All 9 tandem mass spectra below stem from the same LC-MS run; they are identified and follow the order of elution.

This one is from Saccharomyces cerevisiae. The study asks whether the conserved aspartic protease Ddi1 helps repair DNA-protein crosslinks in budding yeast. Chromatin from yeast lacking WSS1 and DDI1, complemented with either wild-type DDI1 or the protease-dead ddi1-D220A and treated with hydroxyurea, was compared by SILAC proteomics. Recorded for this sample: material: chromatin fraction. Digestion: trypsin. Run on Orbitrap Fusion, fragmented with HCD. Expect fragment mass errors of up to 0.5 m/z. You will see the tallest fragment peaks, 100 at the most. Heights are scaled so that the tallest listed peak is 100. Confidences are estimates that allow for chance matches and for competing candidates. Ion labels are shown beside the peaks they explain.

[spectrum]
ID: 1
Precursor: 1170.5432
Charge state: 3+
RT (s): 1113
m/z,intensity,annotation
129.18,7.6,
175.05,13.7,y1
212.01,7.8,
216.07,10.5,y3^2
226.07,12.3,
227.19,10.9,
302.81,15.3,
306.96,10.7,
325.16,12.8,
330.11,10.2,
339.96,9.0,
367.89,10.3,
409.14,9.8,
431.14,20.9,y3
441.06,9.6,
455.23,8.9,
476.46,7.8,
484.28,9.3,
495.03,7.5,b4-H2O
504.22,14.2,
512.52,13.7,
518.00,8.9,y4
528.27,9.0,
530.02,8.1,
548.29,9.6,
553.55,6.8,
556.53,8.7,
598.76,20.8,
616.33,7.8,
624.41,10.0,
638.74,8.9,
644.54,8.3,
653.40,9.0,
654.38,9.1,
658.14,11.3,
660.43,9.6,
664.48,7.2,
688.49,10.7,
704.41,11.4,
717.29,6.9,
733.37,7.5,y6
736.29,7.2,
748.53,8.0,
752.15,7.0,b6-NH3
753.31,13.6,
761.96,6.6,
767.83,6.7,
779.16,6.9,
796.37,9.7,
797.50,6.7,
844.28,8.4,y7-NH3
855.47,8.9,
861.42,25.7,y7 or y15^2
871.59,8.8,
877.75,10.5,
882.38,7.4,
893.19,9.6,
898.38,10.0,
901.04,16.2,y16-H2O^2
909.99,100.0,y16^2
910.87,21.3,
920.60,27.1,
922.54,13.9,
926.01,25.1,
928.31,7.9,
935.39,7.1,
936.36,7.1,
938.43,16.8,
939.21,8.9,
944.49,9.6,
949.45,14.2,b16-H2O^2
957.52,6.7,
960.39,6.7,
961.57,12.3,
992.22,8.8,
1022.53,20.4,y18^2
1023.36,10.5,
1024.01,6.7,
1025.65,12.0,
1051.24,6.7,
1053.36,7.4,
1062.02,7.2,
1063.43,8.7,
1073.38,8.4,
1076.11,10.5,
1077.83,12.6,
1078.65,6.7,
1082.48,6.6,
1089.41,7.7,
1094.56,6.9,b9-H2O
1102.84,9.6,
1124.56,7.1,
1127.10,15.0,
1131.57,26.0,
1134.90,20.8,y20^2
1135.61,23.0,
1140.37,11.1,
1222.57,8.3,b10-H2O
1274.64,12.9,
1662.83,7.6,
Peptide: QQQQQQQQSQPQPQPQSQSQSQSQSQSQQR as its M+1 isotope, very likely
Formula: C137H222N52O57; Bonds covered: 7 of 29; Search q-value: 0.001; Organism: Saccharomyces cerevisiae; Neutral mass: 3508.608 Da (M+1 peak)

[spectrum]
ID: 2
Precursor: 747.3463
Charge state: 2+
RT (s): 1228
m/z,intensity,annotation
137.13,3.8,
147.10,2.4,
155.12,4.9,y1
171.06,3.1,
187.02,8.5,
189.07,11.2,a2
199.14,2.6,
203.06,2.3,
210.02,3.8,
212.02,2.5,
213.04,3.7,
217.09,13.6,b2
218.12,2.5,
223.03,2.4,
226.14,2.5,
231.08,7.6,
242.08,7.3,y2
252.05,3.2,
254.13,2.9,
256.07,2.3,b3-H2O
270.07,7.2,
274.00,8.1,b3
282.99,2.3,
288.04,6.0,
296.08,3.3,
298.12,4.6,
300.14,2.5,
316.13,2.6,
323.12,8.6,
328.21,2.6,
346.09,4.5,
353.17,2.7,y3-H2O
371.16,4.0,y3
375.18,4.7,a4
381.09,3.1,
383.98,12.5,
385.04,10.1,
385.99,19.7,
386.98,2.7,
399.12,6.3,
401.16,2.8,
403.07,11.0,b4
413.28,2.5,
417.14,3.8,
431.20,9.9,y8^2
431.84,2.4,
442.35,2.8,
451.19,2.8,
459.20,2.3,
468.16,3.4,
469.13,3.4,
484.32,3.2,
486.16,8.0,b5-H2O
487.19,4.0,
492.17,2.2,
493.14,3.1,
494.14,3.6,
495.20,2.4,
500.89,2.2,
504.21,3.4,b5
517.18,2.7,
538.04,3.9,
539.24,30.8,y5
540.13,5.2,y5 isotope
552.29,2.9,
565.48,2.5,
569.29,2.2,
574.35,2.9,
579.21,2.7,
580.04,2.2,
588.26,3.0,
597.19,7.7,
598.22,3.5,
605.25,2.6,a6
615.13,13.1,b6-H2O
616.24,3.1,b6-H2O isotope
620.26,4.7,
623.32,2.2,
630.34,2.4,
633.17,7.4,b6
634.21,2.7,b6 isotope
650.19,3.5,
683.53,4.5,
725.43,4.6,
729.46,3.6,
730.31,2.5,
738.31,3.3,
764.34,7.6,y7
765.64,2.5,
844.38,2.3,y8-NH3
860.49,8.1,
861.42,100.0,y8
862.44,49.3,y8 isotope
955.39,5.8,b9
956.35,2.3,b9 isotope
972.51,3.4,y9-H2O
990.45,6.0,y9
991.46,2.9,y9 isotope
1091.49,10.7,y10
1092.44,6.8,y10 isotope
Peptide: SEGETEPPQPAESK(+8), near certain
Formula: C55[13C]6H96N14[15N]2O27; Bonds covered: 10 of 13; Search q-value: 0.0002; Organism: Saccharomyces cerevisiae; Neutral mass: 1492.678 Da

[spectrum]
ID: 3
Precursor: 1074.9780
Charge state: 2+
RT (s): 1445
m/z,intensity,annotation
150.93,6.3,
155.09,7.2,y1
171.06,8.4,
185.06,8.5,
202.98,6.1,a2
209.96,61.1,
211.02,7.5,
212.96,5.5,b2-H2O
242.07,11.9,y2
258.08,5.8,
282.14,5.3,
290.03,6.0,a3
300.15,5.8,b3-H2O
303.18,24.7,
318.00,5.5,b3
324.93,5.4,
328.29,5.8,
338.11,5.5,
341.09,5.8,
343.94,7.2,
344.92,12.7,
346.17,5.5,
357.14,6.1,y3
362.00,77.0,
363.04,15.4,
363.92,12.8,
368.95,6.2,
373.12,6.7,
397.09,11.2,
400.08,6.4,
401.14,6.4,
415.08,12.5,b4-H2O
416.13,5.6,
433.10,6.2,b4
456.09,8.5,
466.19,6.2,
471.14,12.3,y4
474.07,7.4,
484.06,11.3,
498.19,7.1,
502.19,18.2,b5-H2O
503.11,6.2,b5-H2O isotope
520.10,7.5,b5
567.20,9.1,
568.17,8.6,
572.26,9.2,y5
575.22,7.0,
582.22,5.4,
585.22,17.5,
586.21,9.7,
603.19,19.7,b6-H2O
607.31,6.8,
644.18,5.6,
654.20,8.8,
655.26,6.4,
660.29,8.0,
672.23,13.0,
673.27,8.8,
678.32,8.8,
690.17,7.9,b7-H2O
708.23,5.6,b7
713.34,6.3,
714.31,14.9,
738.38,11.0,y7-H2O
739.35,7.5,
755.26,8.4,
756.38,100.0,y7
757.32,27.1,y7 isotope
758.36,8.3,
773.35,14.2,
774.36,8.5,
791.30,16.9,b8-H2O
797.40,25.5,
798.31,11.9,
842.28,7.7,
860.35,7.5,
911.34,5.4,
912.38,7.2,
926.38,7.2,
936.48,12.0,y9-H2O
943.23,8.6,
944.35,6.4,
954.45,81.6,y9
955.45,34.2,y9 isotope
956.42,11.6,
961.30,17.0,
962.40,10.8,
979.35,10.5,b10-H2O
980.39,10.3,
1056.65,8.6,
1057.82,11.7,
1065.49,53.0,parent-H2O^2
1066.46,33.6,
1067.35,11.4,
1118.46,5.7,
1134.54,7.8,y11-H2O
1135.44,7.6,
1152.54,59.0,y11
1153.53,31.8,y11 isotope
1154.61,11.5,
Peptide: ETSDSTSTSTPTPTPSTNDSK(+8), near certain
Formula: C78[13C]6H137N21[15N]2O42; Bonds covered: 12 of 20; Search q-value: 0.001; Organism: Saccharomyces cerevisiae; Neutral mass: 2147.941 Da

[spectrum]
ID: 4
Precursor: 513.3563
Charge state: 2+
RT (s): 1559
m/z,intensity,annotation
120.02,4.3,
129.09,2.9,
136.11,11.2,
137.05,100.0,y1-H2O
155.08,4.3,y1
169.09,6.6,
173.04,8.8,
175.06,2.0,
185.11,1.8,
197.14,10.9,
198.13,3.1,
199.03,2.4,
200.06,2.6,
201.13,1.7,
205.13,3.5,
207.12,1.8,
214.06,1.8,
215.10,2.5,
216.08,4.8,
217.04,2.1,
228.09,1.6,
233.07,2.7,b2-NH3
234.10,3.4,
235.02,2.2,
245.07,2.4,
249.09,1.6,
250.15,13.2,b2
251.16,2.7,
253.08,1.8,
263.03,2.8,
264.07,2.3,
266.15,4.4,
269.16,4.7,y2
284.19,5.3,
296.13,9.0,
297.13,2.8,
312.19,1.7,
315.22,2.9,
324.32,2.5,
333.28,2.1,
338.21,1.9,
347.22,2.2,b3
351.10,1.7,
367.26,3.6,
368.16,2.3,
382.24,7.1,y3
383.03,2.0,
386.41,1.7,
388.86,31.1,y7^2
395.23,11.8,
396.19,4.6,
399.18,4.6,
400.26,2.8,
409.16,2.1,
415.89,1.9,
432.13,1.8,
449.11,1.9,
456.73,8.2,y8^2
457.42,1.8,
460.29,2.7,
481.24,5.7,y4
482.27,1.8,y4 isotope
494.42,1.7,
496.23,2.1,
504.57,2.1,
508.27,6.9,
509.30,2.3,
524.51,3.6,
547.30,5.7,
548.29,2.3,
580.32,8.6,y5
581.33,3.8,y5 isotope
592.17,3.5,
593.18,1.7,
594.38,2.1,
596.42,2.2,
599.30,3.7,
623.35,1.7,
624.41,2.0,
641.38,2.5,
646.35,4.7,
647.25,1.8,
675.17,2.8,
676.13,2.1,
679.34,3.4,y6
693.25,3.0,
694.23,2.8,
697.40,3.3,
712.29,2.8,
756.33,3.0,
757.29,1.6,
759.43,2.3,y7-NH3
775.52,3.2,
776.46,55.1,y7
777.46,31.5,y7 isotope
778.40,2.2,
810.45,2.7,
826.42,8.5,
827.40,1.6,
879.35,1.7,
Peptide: IK(+8)PVVVINK(+8), near certain
Formula: C36[13C]12H88N8[15N]4O11; Bonds covered: 8 of 8; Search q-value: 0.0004; Organism: Saccharomyces cerevisiae; Neutral mass: 1024.698 Da

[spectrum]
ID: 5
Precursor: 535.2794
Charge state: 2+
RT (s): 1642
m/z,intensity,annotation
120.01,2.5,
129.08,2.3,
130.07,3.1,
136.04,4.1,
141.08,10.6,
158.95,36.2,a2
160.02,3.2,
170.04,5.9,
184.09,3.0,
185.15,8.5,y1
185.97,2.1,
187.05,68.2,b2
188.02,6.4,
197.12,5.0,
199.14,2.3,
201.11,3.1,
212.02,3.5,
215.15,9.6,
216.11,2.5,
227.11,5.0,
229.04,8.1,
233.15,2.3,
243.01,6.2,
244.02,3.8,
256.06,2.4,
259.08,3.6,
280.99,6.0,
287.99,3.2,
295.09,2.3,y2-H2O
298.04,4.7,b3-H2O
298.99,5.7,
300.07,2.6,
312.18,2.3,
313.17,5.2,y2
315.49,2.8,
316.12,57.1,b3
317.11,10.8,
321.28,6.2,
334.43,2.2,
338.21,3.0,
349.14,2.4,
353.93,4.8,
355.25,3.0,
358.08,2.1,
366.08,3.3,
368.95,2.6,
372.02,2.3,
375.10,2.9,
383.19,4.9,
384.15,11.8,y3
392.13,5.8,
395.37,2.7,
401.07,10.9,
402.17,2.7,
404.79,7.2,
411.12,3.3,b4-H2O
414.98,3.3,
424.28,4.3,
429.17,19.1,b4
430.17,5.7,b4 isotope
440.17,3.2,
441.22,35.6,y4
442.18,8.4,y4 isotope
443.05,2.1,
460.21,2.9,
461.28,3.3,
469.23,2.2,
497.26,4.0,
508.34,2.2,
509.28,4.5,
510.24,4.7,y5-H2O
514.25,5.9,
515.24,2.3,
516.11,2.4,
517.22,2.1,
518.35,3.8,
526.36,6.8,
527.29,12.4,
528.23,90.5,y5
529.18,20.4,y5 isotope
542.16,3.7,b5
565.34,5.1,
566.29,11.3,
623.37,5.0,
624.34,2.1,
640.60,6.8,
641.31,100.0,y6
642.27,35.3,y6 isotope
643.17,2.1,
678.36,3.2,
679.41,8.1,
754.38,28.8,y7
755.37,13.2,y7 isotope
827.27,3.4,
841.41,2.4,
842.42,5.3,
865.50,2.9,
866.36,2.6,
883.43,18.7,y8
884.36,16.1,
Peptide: GEEILSGAQR(+10), near certain
Formula: C37[13C]6H74N10[15N]4O17; Bonds covered: 8 of 9; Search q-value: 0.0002; Organism: Saccharomyces cerevisiae; Neutral mass: 1068.544 Da

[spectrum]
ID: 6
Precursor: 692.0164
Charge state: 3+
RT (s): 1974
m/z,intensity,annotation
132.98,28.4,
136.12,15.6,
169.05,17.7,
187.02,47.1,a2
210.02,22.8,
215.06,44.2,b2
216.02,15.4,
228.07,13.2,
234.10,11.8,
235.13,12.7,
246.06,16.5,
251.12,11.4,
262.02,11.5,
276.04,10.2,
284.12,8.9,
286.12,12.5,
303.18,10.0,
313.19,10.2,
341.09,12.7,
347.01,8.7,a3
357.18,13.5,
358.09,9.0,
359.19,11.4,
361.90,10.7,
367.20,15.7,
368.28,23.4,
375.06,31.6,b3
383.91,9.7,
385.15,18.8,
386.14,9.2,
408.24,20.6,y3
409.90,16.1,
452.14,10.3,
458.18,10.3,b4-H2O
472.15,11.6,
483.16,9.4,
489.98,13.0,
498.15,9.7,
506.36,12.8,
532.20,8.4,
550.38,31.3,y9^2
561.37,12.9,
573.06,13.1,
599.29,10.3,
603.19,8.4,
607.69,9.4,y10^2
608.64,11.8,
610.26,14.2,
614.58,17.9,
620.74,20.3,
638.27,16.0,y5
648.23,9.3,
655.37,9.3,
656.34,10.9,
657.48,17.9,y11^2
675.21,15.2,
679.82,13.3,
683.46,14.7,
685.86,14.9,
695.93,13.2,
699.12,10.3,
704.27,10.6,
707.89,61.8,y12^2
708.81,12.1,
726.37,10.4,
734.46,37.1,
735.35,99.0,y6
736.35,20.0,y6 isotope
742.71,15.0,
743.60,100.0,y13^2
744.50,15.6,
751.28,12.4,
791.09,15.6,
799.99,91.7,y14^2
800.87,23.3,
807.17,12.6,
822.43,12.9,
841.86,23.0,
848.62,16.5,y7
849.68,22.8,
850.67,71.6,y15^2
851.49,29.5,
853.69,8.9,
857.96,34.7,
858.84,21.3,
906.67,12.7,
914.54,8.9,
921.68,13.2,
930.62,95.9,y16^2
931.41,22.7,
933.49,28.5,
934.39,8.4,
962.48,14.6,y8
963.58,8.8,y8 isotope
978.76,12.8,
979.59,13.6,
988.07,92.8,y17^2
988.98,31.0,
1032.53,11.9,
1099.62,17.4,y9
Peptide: VDC(cam)TLATVDHNIPTESR(+10)K(+8), near certain
Formula: C73[13C]12H142N20[15N]6O31S; Bonds covered: 14 of 17; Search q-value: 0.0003; Organism: Saccharomyces cerevisiae; Neutral mass: 2073.027 Da

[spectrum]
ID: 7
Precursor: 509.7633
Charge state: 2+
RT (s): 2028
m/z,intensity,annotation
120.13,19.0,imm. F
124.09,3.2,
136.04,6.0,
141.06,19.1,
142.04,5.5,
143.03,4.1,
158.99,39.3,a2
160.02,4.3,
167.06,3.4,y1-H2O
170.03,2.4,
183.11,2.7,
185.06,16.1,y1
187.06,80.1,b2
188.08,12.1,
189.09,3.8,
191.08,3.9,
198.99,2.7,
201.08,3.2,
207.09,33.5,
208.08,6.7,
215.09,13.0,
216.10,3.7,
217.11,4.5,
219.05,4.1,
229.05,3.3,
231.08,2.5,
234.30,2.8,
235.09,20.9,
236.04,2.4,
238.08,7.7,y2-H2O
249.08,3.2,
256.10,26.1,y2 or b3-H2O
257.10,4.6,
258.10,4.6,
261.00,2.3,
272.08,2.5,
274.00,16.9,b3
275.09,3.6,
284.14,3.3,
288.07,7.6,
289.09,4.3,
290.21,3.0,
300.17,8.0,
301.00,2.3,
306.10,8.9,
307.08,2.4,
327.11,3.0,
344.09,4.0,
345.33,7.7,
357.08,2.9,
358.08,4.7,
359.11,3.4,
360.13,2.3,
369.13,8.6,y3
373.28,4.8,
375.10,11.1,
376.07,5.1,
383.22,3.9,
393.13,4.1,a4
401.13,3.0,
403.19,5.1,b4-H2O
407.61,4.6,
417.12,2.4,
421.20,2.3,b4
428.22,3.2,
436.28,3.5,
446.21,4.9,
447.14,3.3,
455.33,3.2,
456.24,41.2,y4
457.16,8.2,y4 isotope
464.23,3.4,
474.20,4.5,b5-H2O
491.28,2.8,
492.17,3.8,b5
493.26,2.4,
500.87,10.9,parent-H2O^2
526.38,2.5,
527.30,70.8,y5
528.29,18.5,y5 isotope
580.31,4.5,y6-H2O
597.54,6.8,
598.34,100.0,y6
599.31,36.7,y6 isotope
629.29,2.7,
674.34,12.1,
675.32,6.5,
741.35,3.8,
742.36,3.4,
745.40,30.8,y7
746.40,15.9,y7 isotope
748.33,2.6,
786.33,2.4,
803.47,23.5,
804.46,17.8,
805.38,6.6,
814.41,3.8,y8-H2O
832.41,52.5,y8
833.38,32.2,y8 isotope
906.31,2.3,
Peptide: GESFAASIAR(+10), near certain
Formula: C37[13C]6H69N9[15N]4O15; Bonds covered: 7 of 9; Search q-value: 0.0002; Organism: Saccharomyces cerevisiae; Neutral mass: 1017.512 Da

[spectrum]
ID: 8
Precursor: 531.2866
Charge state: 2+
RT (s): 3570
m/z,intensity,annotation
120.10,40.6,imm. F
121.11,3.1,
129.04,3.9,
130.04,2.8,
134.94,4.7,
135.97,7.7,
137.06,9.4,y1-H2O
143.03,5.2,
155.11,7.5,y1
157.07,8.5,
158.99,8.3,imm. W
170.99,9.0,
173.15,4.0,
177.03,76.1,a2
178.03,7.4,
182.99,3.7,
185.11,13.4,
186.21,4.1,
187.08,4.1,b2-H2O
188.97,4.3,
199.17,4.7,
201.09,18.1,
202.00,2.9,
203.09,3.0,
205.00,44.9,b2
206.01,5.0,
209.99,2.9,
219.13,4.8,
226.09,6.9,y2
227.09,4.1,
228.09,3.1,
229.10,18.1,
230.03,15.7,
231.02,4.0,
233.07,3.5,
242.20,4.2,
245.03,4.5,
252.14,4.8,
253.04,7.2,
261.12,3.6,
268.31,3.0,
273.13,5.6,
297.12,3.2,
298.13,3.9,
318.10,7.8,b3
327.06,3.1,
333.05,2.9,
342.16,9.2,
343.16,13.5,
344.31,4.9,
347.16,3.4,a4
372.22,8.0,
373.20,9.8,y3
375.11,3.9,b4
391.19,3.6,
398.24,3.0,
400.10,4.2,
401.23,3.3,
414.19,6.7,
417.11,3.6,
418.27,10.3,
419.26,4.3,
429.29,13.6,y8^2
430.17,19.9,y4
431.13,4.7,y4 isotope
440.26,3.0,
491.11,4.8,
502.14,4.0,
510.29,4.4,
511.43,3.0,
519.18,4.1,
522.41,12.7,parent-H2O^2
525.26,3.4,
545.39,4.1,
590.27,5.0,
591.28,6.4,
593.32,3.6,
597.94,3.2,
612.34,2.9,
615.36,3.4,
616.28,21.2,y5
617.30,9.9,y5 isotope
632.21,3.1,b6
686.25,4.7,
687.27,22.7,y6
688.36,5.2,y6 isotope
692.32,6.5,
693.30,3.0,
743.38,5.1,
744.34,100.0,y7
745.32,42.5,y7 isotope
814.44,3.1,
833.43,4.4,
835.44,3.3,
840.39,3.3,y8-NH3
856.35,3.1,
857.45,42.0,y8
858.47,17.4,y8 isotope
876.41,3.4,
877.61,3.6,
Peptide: GFLGAWGFAK(+8), near certain
Formula: C47[13C]6H72N10[15N]2O11; Bonds covered: 8 of 9; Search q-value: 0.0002; Organism: Saccharomyces cerevisiae; Neutral mass: 1060.559 Da

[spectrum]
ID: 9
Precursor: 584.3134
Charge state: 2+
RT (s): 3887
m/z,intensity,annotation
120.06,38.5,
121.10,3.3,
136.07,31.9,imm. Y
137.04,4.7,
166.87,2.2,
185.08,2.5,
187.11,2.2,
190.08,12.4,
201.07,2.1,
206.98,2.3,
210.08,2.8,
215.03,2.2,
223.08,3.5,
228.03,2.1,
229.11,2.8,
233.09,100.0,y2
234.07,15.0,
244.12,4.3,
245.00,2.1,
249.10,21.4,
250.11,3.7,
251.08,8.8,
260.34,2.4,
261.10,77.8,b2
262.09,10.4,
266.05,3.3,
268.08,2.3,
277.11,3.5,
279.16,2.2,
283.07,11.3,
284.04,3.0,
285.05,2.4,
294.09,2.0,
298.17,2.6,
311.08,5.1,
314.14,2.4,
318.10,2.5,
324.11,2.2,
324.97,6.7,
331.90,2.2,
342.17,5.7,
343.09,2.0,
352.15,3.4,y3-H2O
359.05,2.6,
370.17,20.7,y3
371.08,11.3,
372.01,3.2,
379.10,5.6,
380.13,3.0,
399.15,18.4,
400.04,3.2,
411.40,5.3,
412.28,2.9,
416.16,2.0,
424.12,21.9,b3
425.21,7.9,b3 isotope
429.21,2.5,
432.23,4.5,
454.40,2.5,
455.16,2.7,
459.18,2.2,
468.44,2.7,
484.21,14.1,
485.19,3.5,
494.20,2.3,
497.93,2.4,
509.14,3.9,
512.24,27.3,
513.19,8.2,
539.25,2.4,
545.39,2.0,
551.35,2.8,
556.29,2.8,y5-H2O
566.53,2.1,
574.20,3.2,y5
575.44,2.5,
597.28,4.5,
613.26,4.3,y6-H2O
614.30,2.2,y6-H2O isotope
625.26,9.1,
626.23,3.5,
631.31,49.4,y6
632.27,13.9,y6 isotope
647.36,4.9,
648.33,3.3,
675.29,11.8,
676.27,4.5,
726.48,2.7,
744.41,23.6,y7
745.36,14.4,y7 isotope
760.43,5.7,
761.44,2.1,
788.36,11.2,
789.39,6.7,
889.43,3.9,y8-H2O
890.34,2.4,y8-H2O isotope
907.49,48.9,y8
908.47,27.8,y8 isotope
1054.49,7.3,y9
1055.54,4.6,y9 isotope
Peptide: LFYIGGFHLT, near certain
Formula: C59H82N12O13; Bonds covered: 7 of 9; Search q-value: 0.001; Organism: Saccharomyces cerevisiae; Neutral mass: 1166.612 Da